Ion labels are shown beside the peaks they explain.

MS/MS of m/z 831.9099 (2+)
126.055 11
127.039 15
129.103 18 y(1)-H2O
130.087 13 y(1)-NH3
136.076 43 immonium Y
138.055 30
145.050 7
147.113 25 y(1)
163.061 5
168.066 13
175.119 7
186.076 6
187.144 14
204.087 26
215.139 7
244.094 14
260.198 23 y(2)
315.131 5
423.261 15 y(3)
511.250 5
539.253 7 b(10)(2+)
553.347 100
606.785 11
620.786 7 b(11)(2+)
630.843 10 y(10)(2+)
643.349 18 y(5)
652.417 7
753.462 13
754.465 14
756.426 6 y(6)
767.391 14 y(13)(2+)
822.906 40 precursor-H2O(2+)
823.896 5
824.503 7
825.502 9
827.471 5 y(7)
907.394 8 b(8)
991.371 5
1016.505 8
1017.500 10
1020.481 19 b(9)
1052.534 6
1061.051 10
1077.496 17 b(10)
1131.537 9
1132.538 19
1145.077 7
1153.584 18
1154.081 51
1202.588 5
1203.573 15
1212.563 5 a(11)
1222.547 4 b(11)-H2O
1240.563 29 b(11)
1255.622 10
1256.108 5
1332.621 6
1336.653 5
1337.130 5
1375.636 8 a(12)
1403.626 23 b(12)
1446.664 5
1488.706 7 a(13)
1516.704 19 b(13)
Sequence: ETGDRNYAIGYYLK
Confidence: high, 99%
Runners-up: n/a
Calculated mass: 1661.8049 Da | Bonds covered: 9 of 13 | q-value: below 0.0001 | Source protein: Glutaminase liver isoform, mitochondrial (Gls2, Q571F8) | Neutral mass: 1661.805 Da | Stretches of unproven order: T2-D4, R5-Y7

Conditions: Sample species: Mus musculus. Conditions of this sample: material: primary hepatocytes; genotype: liver-specific Cluh knockout. Proteins were proteolysed with trypsin. Spectra were recorded on Q Exactive using HCD fragmentation.